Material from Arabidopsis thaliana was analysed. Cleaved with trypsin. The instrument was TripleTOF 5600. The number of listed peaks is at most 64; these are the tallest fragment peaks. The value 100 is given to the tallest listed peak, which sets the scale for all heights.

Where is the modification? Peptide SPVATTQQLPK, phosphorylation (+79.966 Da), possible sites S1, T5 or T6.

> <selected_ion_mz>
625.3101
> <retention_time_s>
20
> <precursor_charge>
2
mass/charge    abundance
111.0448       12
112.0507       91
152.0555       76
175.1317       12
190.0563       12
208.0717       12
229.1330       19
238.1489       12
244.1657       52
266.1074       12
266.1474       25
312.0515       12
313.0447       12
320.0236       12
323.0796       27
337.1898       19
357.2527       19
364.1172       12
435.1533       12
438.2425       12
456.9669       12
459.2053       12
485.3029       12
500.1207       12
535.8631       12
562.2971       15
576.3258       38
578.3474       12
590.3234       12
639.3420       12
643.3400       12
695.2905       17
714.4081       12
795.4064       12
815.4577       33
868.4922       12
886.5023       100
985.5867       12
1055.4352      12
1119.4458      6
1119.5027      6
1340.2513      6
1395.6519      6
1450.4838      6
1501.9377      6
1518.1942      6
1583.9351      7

Answer: S1 (S(ph)PVATTQQLPK). y7 at 815.4577, y8 at 886.5023 and y9 at 985.5867 will fit S1 but will not fit T5. Judged by y6 at 714.4081, y7 at 815.4577 and y8 at 886.5023, the fit is to S1 and not to T6.

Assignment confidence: 0.99
Peak assignments:
- y8, 886.5023
- y2, 244.1657
- parent-H3PO4++, 576.3258
- y7, 815.4577
- b3-H3PO4, 266.1474
- b4-H3PO4, 337.1898
- y3, 357.2527
- b5-H3PO4, 438.2425
- y4, 485.3029
- y6, 714.4081
- b8-H3PO4, 795.4064
- y8-H2O, 868.4922
- y9, 985.5867